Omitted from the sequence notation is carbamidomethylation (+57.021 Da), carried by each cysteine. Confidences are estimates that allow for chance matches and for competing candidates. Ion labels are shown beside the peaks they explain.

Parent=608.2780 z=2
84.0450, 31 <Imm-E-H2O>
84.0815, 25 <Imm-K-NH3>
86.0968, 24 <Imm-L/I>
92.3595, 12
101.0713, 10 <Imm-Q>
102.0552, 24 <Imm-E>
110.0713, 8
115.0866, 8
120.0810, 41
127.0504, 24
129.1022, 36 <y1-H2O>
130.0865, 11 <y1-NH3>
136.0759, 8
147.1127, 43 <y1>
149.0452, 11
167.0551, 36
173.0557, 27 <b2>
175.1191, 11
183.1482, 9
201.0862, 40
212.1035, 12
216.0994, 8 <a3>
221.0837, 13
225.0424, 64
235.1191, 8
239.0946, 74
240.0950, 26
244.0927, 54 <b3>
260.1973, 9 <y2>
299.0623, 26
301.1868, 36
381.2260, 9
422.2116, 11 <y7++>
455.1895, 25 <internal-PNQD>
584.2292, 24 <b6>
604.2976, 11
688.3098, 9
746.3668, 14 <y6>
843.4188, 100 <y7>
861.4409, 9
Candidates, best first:
  GDAEPNQDELK (99%)
Modified residues: none
Calculated mass: 1214.5415 Da
Mass error: -0.1 ppm
Bonds covered: 7 of 10
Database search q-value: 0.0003

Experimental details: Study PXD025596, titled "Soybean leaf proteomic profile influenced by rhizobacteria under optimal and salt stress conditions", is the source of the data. Sample origin: Glycine max. Experimental condition: material: leaf; setting: growth chamber, vermiculite; time: 28 days after planting. Peptides were generated by digestion with trypsin. What were the spectra measured on? Q Exactive HF.